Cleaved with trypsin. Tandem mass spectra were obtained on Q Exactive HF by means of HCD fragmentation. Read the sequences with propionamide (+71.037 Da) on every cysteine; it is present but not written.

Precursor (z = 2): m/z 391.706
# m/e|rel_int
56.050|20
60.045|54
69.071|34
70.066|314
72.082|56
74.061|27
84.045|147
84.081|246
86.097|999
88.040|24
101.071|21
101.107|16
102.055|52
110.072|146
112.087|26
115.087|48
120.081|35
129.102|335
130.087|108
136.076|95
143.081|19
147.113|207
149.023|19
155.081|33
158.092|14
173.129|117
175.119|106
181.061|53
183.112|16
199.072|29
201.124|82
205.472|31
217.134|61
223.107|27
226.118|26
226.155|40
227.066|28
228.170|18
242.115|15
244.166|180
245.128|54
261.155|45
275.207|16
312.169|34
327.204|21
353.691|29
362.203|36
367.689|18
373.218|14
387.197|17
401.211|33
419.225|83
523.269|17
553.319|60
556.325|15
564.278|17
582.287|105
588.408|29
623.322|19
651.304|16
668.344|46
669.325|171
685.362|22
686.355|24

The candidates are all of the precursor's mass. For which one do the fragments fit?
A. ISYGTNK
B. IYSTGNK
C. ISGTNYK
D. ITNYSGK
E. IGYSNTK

Which one? A, ISYGTNK. b and y ions that find a matching peak: 7 for A, 4 for B, 4 for C, 2 for D and 3 for E.

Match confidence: almost certain
Annotation: 60.045 S immonium; 74.061 T immonium; 84.081 K-NH3 immonium; 86.097 L/I immonium; 101.107 K immonium; 129.102 y1-H2O; 130.087 y1-NH3; 136.076 Y immonium; 147.113 y1; 173.129 a2; 183.112 b2-H2O; 201.124 b2; 261.155 y2; 362.203 y3; 401.211 y4-H2O; 419.225 y4; 564.278 y5-H2O; 582.287 y5; 651.304 y6-H2O; 669.325 y6